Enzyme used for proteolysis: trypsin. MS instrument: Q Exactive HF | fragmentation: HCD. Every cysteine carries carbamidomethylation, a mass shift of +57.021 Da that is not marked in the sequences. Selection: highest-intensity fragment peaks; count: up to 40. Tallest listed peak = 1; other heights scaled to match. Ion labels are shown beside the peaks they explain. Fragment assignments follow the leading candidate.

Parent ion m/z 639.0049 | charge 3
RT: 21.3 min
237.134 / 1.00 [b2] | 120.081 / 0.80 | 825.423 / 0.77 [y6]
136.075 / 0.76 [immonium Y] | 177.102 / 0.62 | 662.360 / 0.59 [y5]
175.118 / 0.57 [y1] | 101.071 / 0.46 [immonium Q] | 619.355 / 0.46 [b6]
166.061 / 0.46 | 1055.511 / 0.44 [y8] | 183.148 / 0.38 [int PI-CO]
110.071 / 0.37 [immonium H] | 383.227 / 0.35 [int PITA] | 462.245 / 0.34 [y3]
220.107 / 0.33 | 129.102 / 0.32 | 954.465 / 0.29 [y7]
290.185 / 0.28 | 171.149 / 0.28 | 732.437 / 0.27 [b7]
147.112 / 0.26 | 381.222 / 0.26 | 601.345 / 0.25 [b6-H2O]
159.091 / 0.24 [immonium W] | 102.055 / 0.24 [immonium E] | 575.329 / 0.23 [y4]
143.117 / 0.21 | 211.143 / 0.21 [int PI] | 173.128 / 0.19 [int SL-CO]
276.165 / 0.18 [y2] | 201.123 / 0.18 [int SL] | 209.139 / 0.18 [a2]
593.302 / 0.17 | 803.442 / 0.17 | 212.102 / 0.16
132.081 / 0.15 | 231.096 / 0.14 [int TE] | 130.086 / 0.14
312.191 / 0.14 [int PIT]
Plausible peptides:
#1 VHPITALQTEYSLWTR: probable
Modifications: none; Calculated monoisotopic mass: 1913.9999 Da; Bond coverage: 11 of 15; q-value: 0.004; Measured neutral mass: 1913.993 Da; Residues whose order the peaks leave open: V1-H2, P3-A6